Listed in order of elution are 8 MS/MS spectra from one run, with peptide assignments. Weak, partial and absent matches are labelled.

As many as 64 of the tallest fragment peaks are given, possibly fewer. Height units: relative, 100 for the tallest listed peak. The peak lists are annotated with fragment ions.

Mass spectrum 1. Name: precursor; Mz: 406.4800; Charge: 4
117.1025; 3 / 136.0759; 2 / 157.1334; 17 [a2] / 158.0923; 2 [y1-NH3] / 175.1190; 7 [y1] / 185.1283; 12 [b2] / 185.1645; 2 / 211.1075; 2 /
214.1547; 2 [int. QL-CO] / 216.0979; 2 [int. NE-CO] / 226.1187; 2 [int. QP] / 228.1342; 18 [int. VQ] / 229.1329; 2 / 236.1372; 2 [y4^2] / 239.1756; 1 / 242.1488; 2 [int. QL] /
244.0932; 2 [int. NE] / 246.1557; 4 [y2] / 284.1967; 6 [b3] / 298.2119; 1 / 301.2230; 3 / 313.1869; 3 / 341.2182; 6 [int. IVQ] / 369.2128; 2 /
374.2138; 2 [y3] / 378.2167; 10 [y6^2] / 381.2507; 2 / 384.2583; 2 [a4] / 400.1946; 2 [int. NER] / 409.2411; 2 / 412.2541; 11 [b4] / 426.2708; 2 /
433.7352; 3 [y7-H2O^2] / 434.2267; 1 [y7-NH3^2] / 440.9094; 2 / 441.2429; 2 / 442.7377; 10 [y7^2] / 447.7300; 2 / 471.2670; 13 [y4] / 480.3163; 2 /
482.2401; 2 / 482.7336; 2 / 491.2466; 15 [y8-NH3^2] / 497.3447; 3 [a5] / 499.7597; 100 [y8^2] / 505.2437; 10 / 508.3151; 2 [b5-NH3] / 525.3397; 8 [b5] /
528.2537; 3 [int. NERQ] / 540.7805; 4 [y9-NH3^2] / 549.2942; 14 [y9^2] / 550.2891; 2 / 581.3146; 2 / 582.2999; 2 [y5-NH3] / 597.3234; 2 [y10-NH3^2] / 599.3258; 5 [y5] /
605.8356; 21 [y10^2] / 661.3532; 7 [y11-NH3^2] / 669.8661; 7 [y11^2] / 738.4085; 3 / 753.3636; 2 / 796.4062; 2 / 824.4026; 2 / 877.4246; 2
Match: AIVQLVNERQPQAR at M+1
Confidence in the match: high, 90%
PTMs: none | Theoretical neutral mass: 1620.9060 Da | Protein: Platelet-activating factor acetylhydrolase IB subunit alpha1 (PAFAH1B3, Q15102) | Species: Homo sapiens | Measured neutral mass: 1621.891 Da (M+1 peak) | Stretches of unproven order: A1-I2

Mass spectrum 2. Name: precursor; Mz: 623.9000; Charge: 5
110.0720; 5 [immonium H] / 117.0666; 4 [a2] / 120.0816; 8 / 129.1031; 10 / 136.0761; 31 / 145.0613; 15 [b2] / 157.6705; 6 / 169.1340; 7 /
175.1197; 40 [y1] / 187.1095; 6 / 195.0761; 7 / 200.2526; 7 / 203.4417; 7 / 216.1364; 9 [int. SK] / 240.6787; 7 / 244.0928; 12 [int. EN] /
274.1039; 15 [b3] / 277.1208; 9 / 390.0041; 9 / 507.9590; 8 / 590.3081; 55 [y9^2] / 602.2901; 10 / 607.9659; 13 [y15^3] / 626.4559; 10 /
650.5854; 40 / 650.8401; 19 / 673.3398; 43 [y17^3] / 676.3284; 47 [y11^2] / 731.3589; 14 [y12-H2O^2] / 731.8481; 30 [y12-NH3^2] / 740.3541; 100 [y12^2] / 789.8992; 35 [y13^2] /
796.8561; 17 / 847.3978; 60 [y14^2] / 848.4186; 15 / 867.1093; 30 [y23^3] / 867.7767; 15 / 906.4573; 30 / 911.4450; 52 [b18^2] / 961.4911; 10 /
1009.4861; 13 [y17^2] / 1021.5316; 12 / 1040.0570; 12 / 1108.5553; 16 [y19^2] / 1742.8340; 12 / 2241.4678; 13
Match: SGEENPASKPTPVQDVQGDGRWMSLHHR
Confidence in the match: high, 90%
PTMs: none | Theoretical neutral mass: 3114.4690 Da | Protein: Platelet-activating factor acetylhydrolase IB subunit alpha1 (PAFAH1B3, Q15102) | Species: Homo sapiens | Measured neutral mass: 3114.464 Da | Stretches of unproven order: S1-G2, E4-N5, P6-K9, P10-T11, P12-V13, G20-H27

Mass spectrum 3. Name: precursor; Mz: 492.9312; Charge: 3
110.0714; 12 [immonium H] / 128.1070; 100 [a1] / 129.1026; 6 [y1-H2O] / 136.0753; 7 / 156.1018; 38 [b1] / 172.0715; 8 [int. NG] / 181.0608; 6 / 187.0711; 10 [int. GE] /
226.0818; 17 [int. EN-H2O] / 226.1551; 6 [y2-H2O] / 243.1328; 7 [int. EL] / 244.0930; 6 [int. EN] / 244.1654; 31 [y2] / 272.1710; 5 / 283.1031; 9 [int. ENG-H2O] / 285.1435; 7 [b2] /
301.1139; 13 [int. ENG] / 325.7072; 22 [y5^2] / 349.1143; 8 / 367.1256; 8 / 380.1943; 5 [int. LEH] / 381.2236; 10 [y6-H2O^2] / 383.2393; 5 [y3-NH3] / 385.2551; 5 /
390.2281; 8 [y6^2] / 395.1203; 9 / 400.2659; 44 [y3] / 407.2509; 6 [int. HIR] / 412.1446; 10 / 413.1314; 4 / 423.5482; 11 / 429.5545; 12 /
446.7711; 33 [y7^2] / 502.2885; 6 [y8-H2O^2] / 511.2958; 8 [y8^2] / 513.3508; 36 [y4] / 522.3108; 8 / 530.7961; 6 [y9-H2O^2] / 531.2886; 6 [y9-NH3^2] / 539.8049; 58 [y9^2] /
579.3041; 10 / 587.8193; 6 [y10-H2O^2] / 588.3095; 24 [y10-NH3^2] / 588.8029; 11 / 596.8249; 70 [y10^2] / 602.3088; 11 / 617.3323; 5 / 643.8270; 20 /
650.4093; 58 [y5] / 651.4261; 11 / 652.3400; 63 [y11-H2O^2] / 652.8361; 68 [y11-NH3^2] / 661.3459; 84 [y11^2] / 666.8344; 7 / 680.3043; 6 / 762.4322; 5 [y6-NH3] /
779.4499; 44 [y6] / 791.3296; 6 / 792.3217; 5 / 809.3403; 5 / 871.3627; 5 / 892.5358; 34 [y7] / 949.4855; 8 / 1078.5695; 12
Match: (ac)-LENGELEHIRPK
Confidence in the match: very high, 99%
PTMs: acetylation on the N-terminus | Theoretical neutral mass: 1475.7732 Da | Protein: Platelet-activating factor acetylhydrolase IB subunit alpha1 (PAFAH1B3, Q15102) | Species: Homo sapiens | Measured neutral mass: 1475.772 Da | Stretches of unproven order: P11-K12

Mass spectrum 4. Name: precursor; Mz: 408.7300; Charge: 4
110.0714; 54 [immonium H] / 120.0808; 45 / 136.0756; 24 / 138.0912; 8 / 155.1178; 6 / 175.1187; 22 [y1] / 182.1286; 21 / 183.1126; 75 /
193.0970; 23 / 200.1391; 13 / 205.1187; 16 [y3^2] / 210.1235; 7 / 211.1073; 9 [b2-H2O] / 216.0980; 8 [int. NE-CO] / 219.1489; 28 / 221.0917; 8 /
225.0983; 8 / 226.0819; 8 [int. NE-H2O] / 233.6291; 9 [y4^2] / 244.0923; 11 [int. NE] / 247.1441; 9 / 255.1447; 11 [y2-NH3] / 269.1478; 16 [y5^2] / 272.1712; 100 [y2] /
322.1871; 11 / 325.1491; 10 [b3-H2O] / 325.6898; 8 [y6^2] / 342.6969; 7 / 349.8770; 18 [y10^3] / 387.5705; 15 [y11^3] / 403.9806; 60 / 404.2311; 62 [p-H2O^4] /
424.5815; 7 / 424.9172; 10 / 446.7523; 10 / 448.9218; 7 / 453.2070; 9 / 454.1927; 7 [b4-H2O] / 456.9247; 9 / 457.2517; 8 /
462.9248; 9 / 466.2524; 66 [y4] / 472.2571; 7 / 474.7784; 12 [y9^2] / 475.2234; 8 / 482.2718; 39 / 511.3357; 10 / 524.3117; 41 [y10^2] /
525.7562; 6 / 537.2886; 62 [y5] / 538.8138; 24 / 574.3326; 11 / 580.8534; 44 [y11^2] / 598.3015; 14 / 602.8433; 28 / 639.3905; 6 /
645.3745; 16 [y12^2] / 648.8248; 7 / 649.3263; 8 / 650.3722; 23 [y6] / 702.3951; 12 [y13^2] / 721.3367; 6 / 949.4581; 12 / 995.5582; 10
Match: Q(deam)VNELVRAALAGHPR
Confidence in the match: moderate, 70%
Alternatives: QVNELVRAALAGHPR at M+1 [very low, 20%]; QVN(deam)ELVRAALAGHPR [very low, 10%]
Protein: Platelet-activating factor acetylhydrolase IB subunit alpha1 (PAFAH1B3, Q15102) | Species: Homo sapiens | Measured neutral mass: 1630.891 Da

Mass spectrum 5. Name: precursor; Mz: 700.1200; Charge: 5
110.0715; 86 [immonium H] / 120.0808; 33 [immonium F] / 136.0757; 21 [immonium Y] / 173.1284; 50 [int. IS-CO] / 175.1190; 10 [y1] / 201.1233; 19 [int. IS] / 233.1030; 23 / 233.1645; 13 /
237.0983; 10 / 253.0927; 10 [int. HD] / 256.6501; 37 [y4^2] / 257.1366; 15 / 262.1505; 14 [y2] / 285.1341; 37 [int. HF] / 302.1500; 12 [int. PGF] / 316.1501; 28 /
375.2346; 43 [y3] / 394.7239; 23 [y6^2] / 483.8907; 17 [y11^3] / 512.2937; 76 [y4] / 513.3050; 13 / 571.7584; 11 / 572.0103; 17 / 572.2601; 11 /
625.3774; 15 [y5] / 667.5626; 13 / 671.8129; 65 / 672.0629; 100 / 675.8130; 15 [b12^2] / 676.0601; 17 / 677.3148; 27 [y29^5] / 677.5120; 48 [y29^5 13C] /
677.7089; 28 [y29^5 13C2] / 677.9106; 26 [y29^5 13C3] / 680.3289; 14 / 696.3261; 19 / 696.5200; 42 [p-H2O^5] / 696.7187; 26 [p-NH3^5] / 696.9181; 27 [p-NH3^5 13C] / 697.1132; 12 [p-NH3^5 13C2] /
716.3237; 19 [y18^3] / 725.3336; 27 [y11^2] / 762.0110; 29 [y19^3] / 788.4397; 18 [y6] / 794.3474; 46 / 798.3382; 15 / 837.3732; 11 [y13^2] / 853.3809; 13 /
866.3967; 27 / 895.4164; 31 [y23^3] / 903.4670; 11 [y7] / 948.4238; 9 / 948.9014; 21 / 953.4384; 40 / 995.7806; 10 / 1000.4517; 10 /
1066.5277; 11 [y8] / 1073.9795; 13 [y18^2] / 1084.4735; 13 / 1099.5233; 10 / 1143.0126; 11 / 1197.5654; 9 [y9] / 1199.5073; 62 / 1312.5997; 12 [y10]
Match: (carb)-AHFLDADPGFVHSDGTISHHDMYDYLHLSR
Confidence in the match: very high, 99%
PTMs: carbamylation on the N-terminus | Theoretical neutral mass: 3495.5691 Da | Protein: Platelet-activating factor acetylhydrolase IB subunit alpha1 (PAFAH1B3, Q15102) | Species: Homo sapiens | Measured neutral mass: 3495.564 Da | Stretches of unproven order: H2-D7, P8-V11, S13-I17, S18-H19

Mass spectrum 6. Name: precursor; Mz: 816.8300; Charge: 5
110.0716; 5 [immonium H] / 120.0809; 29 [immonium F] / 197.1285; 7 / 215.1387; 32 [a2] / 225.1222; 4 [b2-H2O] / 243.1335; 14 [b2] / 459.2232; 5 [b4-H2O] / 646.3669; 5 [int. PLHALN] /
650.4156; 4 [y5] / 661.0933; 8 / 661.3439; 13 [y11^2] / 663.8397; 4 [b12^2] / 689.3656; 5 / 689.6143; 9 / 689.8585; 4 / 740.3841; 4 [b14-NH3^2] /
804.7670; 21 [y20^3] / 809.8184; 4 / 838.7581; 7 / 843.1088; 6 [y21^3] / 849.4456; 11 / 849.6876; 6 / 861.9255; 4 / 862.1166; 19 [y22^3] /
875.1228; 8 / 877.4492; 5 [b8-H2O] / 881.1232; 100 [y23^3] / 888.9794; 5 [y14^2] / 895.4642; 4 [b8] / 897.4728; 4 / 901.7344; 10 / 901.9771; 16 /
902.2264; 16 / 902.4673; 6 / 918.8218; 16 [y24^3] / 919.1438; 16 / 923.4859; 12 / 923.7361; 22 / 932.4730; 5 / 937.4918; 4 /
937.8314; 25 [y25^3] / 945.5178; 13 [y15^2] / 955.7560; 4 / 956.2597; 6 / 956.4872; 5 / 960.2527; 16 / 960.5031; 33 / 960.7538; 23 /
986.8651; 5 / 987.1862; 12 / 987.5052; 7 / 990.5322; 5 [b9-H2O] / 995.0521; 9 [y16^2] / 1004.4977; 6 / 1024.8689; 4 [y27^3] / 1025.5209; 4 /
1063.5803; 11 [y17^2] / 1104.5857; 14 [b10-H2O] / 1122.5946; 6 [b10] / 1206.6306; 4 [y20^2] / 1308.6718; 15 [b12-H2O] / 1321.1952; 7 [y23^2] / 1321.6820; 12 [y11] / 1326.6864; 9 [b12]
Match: ELFSPLHALNFGIGGDGTQHVLWRLENGELEHIRPK
Confidence in the match: high, 90%
PTMs: none | Theoretical neutral mass: 4079.1130 Da | Protein: Platelet-activating factor acetylhydrolase IB subunit alpha1 (PAFAH1B3, Q15102) | Species: Homo sapiens | Measured neutral mass: 4079.114 Da | Stretches of unproven order: E1-L2, F3-A8, G17-Q19, W23-L25, E26-E31, H32-K36

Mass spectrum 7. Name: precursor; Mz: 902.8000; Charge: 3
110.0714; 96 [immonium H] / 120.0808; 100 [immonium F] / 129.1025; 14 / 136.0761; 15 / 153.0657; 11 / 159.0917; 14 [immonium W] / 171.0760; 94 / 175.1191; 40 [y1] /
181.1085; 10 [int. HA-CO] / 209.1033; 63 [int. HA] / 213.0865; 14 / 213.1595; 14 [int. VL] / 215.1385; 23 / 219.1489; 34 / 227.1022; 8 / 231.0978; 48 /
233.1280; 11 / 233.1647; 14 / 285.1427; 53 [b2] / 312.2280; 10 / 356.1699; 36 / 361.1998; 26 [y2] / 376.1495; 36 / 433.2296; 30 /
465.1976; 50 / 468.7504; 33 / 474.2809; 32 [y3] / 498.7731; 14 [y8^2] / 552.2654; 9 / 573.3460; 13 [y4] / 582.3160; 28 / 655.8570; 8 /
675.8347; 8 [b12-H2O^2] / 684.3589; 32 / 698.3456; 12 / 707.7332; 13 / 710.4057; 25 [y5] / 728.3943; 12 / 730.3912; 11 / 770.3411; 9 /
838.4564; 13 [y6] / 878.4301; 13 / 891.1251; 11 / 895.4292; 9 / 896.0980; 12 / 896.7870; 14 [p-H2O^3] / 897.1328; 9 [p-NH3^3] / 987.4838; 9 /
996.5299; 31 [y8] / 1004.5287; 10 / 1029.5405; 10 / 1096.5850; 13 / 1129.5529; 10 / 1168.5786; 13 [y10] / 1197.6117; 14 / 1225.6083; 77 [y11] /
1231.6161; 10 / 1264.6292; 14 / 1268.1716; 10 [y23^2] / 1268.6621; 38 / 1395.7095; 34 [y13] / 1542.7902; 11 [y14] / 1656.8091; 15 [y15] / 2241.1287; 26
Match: (ac)-ELFSPLHALNFGIGGDGTQHVLWR
Confidence in the match: very high, 99%
PTMs: acetylation on the N-terminus | Theoretical neutral mass: 2705.3714 Da | Protein: Platelet-activating factor acetylhydrolase IB subunit alpha1 (PAFAH1B3, Q15102) | Species: Homo sapiens | Measured neutral mass: 2705.378 Da | Stretches of unproven order: F3-L9, G12-I13, G15-D16, G17-T18

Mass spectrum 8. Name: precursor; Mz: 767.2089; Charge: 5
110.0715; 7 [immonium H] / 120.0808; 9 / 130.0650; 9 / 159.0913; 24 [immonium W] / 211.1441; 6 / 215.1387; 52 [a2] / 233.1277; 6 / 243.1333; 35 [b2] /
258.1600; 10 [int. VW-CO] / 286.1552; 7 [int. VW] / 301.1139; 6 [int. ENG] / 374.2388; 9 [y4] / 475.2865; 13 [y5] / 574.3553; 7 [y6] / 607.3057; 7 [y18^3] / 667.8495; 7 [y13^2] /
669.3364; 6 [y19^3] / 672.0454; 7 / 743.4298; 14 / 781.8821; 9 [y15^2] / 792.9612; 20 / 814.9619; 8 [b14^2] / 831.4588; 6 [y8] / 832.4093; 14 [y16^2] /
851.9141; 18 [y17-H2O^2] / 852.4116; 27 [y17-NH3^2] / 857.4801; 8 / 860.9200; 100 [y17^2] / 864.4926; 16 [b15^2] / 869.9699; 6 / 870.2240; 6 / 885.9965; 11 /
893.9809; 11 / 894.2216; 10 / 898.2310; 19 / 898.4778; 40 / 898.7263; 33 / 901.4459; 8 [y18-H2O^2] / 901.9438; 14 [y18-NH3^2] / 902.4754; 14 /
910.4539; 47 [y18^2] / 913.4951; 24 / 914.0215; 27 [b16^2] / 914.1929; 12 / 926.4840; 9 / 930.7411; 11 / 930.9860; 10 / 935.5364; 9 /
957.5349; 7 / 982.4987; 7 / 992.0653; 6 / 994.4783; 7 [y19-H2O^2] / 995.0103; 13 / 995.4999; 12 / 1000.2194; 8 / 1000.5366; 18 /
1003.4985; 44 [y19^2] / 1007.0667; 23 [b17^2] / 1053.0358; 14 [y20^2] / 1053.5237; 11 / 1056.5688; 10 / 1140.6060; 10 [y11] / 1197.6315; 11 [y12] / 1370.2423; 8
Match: LENGELEHIRPKIVVVWVGTNNHGHTAEQVTGGIK
Confidence in the match: high, 90%
PTMs: none | Theoretical neutral mass: 3831.0180 Da | Protein: Platelet-activating factor acetylhydrolase IB subunit alpha1 (PAFAH1B3, Q15102) | Species: Homo sapiens | Measured neutral mass: 3831.008 Da | Stretches of unproven order: L1-E2, N3-V14, H25-A27, E28-Q29, G32-K35

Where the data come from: Organism: Homo sapiens. The peptides result from digestion with trypsin. The fragments were produced by HCD.